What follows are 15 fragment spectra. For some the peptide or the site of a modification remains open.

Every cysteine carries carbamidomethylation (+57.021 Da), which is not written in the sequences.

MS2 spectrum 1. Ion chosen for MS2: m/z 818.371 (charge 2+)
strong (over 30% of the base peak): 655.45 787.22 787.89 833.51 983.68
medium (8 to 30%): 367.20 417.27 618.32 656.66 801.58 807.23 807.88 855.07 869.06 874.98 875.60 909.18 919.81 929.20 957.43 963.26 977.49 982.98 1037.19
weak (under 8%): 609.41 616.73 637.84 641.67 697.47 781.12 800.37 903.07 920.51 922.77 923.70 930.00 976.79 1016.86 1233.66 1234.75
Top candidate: no peptide assigned

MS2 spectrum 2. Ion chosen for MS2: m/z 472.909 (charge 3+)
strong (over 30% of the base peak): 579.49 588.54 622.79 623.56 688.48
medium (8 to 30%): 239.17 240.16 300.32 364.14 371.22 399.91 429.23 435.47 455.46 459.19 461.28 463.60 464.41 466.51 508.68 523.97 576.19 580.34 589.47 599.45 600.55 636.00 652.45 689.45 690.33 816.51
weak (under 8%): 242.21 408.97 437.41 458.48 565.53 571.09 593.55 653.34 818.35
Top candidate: no reliable match

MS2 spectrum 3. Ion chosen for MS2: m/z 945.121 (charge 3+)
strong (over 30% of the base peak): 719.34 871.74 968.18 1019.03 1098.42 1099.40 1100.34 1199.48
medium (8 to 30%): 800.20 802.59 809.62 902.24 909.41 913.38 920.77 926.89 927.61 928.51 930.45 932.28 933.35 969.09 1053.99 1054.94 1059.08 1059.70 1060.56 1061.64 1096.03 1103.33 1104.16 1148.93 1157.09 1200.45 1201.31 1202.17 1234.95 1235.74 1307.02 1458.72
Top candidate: unidentified

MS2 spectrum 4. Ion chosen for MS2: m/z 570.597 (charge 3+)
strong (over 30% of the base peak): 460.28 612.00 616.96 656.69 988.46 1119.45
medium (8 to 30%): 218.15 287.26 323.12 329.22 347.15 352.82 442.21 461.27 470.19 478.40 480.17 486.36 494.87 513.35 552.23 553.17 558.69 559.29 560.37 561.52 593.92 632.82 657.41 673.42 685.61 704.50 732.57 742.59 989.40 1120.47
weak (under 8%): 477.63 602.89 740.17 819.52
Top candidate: EPNFKCDDMIIEAK
Estimated confidence: very strong, 99%
Chemical formula: C73H116N18O25S2 | From protein: 38 kDa ribosome-associated protein (Rap38, Q6Y682) | Organism: Chlamydomonas reinhardtii
Assigned peaks: y2 = 218.15, y3 = 347.15, y4 = 460.28, y5++ = 287.26, y6 = 704.50, y6++ = 352.82, y7 = 819.52, y10++ = 612.00, y11++ = 685.61, y12++ = 742.59, y3-H2O = 329.22, y4-H2O = 442.21, y10-H2O++ = 602.89, b3-H2O = 323.12, b4-H2O = 470.19, b8-H2O = 988.46, b8-H2O++ = 494.87, b9-H2O = 1119.45, b9-H2O++ = 560.37, b10-H2O++ = 616.96, b11-H2O++ = 673.42, y4 iso1 = 461.27, b8-H2O iso1 = 989.40, b9-H2O iso1 = 1120.47

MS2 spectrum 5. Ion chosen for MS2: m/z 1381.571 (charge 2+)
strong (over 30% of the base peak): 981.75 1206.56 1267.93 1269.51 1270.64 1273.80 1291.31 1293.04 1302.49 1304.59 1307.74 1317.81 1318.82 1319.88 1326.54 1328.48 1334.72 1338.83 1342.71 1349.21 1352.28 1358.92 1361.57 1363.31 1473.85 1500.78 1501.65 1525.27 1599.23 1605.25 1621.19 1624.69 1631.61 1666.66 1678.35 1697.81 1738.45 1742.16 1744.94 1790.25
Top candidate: not identified

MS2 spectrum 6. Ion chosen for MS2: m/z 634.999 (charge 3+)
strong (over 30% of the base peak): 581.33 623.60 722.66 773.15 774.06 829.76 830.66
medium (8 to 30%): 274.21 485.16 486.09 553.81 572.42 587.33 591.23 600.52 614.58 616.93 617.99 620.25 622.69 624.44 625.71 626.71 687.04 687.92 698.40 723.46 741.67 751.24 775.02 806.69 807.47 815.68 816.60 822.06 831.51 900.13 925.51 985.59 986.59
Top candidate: SGTLTAENMKEPLKEVR
Estimated confidence: strong, 90%
Chemical formula: C80H139N23O28S
Assigned peaks: y2 = 274.21, y10++ = 622.69, y12++ = 722.66, y13++ = 773.15, y14++ = 829.76, y15+++ = 587.33, b14++ = 751.24, b15++ = 815.68, y11++ or b13++ = 687.04

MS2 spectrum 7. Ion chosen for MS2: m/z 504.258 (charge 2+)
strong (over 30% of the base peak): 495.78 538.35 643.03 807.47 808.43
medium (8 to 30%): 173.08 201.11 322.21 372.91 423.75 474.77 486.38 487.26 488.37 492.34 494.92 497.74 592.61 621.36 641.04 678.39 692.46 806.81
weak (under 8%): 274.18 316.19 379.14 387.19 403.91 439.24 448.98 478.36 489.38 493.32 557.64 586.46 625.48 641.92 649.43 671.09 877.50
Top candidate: TVDADAIFR
Estimated confidence: weak, 60%
Assigned peaks: y2 = 322.21, y5 = 621.36, y6 = 692.46, y7 = 807.47, b2 = 201.11, b3 = 316.19, b4 = 387.19, a2 = 173.08, y7 iso1 = 808.43

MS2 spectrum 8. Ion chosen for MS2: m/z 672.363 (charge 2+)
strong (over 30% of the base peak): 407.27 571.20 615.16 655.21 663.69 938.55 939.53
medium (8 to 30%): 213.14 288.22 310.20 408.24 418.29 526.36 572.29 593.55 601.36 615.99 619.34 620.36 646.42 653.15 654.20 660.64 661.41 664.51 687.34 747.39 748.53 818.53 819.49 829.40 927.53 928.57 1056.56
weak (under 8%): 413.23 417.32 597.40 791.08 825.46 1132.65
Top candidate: AAAAGALAQNYIIP
Estimated confidence: moderate, 70%
Assigned peaks: y5 = 619.34, y6 = 747.39, y7 = 818.53, b6 = 413.23, b7 = 526.36, b8 = 597.40, y5-H2O = 601.36, p-H2O++ = 663.69, y6 iso1 = 748.53, y7 iso1 = 819.49

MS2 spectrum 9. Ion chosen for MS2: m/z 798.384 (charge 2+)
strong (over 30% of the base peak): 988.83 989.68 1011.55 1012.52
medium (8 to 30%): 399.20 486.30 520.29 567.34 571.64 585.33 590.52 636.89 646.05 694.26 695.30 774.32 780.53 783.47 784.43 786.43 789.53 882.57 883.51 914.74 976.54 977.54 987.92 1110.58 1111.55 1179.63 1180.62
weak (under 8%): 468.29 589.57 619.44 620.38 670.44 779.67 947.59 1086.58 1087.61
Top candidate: LGDTVVPM[+15.9949]YVDQSR
Estimated confidence: weak, 60%
Assigned peaks: y8 = 1011.55, y9 = 1110.58, b5 = 486.30, b6 = 585.33, b5-H2O = 468.29, b6-H2O = 567.34, p-H2O++ = 789.53, y8 iso1 = 1012.52, y9 iso1 = 1111.55

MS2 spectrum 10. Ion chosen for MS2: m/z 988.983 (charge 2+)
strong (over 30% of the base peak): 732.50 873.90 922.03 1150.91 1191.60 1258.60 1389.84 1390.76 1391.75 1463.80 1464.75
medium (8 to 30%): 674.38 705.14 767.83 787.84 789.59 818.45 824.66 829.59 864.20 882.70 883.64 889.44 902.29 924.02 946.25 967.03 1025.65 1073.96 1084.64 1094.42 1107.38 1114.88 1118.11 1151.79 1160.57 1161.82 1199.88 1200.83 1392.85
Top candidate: VLETAPGSHSDEAFITFR
Estimated confidence: strong, 85%
Chemical formula: C88H133N23O29 | From protein: YchJ-like middle NTF2-like domain-containing protein (CHLRE_09g389393v5, A0A2K3DE02) | Organism: Chlamydomonas reinhardtii
Assigned peaks: y7 = 883.64, y13 = 1463.80, y13++ = 732.50, y14++ = 767.83, y15++ = 818.45, b11 = 1094.42, y13 iso1 = 1464.75

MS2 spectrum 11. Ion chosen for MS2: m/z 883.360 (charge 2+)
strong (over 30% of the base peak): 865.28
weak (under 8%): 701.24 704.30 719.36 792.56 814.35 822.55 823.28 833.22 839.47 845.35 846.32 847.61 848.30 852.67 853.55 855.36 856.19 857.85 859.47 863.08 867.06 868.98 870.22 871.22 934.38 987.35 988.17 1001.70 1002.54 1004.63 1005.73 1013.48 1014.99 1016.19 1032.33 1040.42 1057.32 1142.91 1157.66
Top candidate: no confident match

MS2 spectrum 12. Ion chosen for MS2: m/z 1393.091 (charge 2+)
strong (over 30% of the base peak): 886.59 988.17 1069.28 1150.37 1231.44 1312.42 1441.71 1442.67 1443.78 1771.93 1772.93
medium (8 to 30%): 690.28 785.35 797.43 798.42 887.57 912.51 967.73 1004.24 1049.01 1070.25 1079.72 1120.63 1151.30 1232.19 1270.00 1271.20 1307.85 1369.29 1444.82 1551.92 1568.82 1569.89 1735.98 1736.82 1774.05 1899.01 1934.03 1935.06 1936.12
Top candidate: no reliable match

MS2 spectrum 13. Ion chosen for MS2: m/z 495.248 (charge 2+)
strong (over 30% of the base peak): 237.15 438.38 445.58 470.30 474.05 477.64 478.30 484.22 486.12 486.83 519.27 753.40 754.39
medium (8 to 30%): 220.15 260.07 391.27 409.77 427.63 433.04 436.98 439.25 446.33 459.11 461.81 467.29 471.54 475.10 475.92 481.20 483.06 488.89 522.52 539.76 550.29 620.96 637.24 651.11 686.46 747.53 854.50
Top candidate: no confident match

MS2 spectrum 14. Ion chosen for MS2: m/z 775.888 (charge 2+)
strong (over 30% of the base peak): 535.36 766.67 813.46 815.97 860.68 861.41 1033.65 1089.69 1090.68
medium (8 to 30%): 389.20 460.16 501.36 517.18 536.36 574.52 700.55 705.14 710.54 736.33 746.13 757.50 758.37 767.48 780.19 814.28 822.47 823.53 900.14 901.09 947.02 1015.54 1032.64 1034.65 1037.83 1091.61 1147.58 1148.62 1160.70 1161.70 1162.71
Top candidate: not identified

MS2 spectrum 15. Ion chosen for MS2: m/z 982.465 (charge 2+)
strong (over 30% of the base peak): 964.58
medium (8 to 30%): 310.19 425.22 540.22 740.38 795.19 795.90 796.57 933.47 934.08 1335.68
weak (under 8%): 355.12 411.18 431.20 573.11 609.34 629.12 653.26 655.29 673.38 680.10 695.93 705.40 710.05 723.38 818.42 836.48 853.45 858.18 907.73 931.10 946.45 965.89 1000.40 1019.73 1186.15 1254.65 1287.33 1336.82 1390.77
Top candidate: none found

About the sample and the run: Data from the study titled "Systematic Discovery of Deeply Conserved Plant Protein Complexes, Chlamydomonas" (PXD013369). Origin (species): Chlamydomonas reinhardtii. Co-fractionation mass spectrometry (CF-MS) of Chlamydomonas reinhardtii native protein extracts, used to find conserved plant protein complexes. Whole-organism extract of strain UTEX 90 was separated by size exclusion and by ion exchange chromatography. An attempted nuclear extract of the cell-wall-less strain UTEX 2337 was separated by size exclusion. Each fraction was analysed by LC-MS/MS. Conditions of this sample: run type: fraction series; strain: UTEX 2337 (cell wall-less); material: whole cells; extract: nuclear extract (CelLytic PN kit); method: size exclusion fractionation (BioSep-SEC-s4000), Orbitrap Fusion; fraction: 34. Digestion was done with trypsin. Fragment tolerance: 0.5 m/z.